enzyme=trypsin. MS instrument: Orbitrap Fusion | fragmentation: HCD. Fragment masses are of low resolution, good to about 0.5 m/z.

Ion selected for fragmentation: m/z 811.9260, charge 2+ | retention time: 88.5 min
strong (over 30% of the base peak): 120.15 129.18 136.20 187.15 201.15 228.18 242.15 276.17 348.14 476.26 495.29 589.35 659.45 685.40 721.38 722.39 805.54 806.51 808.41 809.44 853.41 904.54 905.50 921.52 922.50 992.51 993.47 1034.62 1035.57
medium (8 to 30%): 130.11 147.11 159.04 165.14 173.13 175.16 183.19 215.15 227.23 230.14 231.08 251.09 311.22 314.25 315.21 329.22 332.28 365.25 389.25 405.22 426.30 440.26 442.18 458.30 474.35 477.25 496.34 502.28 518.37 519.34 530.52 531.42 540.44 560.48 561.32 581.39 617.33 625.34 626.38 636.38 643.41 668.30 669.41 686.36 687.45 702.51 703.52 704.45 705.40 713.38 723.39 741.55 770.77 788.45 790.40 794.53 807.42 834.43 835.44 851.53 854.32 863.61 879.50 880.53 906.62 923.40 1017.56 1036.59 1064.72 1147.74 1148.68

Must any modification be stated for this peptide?
Modifications to report: none.

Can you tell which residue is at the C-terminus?
K, lysine.

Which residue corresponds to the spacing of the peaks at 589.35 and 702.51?
Subtraction gives 113.16, which matches the residue mass of leucine or isoleucine (L/I) (113.08).

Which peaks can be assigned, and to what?
147.11,y1
332.28,y3
495.29,y4
721.38,y6
808.41,y7
921.52,y8
1034.62,y9
1147.74,y10
201.15,b2
348.14,b3
476.26,b4
589.35,b5
702.51,b6
129.18,y1-H2O
314.25,y3-H2O
790.40,y7-H2O
1017.56,y9-NH3
183.19,b2-H2O
458.30,b4-H2O
685.40,b6-NH3
173.13,a2
120.15,imm. F
136.20,imm. Y
809.44,y7 isotope
922.50,y8 isotope
1148.68,y10 isotope

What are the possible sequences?
AEFQIIISPEYQGK (confidence 0.99)